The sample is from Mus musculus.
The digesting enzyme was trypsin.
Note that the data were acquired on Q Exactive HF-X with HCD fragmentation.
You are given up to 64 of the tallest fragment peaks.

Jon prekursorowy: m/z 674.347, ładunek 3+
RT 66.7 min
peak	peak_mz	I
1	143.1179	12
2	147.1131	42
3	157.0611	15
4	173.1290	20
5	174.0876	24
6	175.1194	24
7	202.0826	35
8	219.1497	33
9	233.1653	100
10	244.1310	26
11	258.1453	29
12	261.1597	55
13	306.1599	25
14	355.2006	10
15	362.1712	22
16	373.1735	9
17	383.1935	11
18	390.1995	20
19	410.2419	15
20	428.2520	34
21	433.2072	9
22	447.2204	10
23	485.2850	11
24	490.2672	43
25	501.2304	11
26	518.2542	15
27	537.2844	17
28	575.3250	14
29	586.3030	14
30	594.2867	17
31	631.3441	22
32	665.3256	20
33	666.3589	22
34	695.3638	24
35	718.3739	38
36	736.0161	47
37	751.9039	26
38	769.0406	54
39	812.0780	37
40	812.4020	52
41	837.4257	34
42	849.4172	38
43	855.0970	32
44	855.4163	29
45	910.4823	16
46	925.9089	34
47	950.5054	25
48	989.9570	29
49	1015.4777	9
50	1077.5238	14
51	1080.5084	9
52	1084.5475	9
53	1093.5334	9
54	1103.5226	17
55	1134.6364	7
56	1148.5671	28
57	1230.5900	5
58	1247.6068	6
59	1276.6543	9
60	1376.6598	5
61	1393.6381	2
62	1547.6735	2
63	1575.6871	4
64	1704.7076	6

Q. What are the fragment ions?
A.
- y(1), 147.1131
- a(2), 174.0876
- b(2), 202.0826
- y(2)-18, 258.1453
- y(3)-17, 373.1735
- y(3), 390.1995
- internal KAEV, 428.2520
- y(4)-17, 501.2304
- y(4), 518.2542
- b(10)^2+, 537.2844
- y(5), 631.3441
- y(12)^2+, 695.3638
- y(6), 718.3739
- y(7), 849.4172
- y(16)^2+, 910.4823
- y(9), 1077.5238
- y(10), 1148.5671
- y(11), 1276.6543

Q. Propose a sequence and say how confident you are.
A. NSSIETLKAEVMSLQNEK
ID confidence: firm, 99%
Alternative assignments: n/a

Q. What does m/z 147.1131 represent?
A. Assignment for m/z 147.1131: y(1), i.e. the last residue (K), charge 1+.

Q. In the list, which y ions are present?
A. y1, y3, y4, y5, y6, y7, y9, y10, y11, y12 and y16.

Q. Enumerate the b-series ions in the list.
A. b2 and b10.

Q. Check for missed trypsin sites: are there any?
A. The count is 1, after K8.